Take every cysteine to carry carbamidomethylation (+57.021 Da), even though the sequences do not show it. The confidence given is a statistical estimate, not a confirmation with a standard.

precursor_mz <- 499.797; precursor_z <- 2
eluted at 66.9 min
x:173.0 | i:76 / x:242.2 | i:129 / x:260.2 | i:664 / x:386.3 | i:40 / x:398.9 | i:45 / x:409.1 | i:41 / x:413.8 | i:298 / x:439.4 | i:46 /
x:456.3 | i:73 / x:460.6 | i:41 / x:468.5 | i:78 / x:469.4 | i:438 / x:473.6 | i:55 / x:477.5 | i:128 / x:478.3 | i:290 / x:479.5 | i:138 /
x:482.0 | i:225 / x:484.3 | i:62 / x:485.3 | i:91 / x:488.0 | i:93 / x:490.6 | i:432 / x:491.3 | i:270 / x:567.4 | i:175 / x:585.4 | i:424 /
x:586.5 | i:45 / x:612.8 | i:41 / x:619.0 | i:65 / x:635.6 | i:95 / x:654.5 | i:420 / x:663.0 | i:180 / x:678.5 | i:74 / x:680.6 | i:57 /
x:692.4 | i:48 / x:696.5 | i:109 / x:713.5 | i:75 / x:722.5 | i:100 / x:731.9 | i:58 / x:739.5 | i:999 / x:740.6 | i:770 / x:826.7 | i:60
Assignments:
260.2: y2 +IK
488.0: y4 +ID
585.4: y5 +P
713.5: y6 +K
826.7: y7 +L
413.8: y7^2+
173.0: b1 +(carb)-E
739.5: b6
242.2: y2-H2O
567.4: y5-H2O
696.5: y6-NH3
722.5: b6-NH3
386.3: a3
490.6: p-H2O^2+
586.5: y5 isotope
Potential peptides:
1. (carb)-ELKPIDIK (90%)
Calculated mass: 997.5808 Da | Intensity explained: 49% | Bonds covered: 5 of 7 | Source protein: UDP-N-acetylglucosamine 1-carboxyvinyltransferase 1 (murAA, P70965) | Observed mass: 997.579 Da | Residues whose order the peaks leave open: I5-D6, I7-K8

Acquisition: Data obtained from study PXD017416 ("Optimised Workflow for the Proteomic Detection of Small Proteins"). organism=Bacillus subtilis subsp. subtilis str. 168. It compares small protein enrichment on small-pore solid phase material, alternative proteases to trypsin (Lys-C, Arg-C, chymotrypsin) and a proteogenomic search database, and applies the protocol to cells grown under 14 conditions. The sample: strain: 168 trp+; material: cells; extract: Lys-C digest; method: LTQ Orbitrap Elite, CID. Proteolytic enzyme: trypsin. Tandem mass spectra were obtained by CID. Fragment tolerance: 0.5 m/z.